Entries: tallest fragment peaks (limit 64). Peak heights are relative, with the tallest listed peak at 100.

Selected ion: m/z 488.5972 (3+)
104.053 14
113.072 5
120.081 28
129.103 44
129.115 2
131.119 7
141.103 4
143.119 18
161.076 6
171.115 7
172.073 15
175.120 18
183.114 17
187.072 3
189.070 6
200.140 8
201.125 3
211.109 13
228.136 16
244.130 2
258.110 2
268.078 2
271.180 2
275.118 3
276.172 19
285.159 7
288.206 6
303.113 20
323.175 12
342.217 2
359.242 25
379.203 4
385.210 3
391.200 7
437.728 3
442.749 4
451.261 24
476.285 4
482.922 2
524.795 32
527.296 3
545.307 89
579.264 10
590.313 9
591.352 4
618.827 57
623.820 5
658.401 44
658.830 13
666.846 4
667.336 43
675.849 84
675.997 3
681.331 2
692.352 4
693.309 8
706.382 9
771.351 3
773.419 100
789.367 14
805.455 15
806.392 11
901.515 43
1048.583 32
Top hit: INGMFKDIGEALR (confidence 99%)
Mods: none | Elemental formula: C64H106N18O19S | Calculated monoisotopic mass: 1462.7602 Da | Intensity explained: 78% | Cleavages seen: 11 of 12 | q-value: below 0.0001 | Species: Acididesulfobacillus acetoxydans | Observed mass: 1462.770 Da
Fragment assignments: 104.053: Imm-M | 120.081: Imm-F | 129.115: Imm-R | 143.119: internal IG-CO | 161.076: internal GM-CO | 171.115: internal IG | 172.073: internal NG | 175.120: y1 | 187.072: internal GE | 189.070: internal GM | 200.140: a2 | 211.109: b2-NH3 | 228.136: b2 | 244.130: internal KD | 258.110: internal GEA | 271.180: y2-NH3 | 276.172: internal FK | 285.159: b3 | 288.206: y2 | 303.113: internal NGM | 342.217: y3-NH3 | 359.242: y3 | 391.200: internal FKD | 442.749: y8-NH3 2+ | 451.261: y8 2+ | 482.922: prec-NH3 3+ | 524.795: y9 2+ | 527.296: y5-H2O | 545.307: y5 | 590.313: y10 2+ | 618.827: y11 2+ | 666.846: y12-H2O 2+ | 667.336: y12-NH3 2+ | 675.849: y12 2+ | 773.419: y7 | 789.367: b7-NH3 | 806.392: b7 | 901.515: y8 | 1048.583: y9

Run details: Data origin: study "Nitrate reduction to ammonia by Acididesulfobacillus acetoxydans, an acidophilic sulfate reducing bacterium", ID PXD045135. Organism: Acididesulfobacillus acetoxydans. For digestion, trypsin was used. Instrument: Orbitrap Exploris 480 (fragmentation by HCD).